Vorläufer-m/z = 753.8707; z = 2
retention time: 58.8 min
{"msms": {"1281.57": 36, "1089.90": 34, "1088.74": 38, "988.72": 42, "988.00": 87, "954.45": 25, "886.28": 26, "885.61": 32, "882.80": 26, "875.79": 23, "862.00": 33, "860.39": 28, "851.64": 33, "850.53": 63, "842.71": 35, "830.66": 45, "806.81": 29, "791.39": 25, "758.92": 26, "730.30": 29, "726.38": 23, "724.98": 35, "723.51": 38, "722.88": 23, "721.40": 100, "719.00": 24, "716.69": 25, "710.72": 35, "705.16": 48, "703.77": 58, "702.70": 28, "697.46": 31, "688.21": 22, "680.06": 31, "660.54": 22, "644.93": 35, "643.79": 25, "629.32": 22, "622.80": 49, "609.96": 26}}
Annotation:
850.53: y7
1088.74: y9
885.61: b8
851.64: y7 iso1
Possible sequences:
* FGDVTHVEANYVR | 90%
Modified residues: none
Chemical formula: C67H99N19O21
Monoisotopic mass: 1505.7263 Da
Precursor error: +0.4 ppm
Explained intensity: 12%
Bonds covered: 3 of 12
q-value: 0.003

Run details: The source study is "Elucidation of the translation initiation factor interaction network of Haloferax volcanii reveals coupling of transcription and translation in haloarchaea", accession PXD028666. This sample is of Haloferax volcanii origin. The protease here was trypsin. The spectra come from LTQ Orbitrap Velos, and fragmentation was by CID. Fragment m/z values are accurate only to about 0.5.